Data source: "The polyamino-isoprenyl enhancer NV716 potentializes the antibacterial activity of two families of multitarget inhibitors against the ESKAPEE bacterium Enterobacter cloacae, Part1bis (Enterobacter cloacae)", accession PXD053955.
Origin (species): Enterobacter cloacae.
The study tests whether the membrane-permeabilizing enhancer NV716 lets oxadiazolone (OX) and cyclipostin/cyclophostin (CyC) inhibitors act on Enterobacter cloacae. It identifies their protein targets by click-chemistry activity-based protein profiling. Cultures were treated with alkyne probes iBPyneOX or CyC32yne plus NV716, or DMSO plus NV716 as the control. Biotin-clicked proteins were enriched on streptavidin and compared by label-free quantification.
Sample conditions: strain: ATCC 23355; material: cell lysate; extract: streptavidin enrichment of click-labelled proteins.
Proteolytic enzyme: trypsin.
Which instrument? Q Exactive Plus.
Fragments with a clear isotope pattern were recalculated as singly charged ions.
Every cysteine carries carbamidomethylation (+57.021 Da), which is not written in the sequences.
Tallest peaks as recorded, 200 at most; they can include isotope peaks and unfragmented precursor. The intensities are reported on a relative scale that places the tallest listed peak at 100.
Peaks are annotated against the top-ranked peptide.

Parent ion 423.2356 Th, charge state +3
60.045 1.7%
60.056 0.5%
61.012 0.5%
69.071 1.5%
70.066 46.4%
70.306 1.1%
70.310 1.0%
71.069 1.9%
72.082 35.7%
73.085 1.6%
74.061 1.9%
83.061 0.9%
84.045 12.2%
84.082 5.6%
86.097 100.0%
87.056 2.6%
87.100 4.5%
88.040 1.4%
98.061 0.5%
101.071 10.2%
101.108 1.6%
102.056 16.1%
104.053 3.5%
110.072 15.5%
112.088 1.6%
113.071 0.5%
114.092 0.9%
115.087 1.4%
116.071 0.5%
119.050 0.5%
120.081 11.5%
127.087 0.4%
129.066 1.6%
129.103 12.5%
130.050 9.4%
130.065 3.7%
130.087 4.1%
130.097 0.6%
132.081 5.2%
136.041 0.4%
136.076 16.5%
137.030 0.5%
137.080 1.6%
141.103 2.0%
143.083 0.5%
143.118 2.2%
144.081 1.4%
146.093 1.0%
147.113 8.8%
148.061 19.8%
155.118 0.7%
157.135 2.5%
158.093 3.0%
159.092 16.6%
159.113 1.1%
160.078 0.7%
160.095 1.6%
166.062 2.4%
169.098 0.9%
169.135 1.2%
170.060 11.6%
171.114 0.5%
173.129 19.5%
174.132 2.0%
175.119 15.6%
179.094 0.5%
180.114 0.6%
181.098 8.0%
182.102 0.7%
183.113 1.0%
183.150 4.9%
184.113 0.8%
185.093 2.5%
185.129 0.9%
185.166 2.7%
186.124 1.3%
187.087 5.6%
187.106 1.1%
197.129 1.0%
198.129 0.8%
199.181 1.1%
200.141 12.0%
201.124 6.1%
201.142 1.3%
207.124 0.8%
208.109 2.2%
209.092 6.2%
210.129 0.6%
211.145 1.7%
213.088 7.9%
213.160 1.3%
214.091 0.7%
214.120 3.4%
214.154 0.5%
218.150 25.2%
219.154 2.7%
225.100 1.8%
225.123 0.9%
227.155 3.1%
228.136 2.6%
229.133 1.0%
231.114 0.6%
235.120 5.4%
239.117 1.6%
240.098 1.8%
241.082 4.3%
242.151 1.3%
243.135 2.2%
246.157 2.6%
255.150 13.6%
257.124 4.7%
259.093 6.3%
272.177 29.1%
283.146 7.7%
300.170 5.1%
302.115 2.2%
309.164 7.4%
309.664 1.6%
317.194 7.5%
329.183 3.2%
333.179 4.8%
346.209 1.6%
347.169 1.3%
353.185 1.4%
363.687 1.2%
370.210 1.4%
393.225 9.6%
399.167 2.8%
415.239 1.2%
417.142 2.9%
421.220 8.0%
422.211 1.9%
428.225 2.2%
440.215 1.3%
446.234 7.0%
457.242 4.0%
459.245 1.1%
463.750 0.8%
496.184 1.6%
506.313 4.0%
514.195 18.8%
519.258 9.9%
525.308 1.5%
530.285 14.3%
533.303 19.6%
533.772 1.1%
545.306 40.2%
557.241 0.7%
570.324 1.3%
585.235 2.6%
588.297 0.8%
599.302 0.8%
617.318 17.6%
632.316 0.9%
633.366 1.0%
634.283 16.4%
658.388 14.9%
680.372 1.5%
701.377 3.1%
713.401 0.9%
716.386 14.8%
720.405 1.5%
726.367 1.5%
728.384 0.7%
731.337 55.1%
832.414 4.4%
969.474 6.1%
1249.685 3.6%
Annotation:
y1 +R: 175.12
y2 +A: 246.16
y3 +F: 393.23
y4 +H: 530.29
y5 +S: 617.32
y5++: 309.16
y6 +V: 716.39
y7++ +I: 415.24
y10++ +PVN: 570.32
y1-NH3: 158.09
y2-NH3: 229.13
y5-H2O: 599.30
y8-NH3++: 463.75
b2-H2O: 208.11
b2-NH3: 209.09
b4-H2O: 421.22
b7-H2O: 720.41
a1: 101.07
imm(S): 60.05
imm(P): 70.07
imm(V): 72.08
imm(Q-NH3): 84.05
imm(L/I): 86.10
imm(N): 87.06
imm(H): 110.07
imm(R-NH3): 112.09
imm(F): 120.08
imm(P) iso1: 71.07
imm(V) iso1: 73.09
imm(L/I) iso1: 87.10
y5++ iso1: 309.66
Potential peptides:
1. QPVNIVSHFAR (99%)
Modifications: none
Elemental formula: C57H90N18O15
Calculated monoisotopic mass: 1266.6833 Da
Cleavages seen: 8 of 10
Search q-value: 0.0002
Measured neutral mass: 1266.685 Da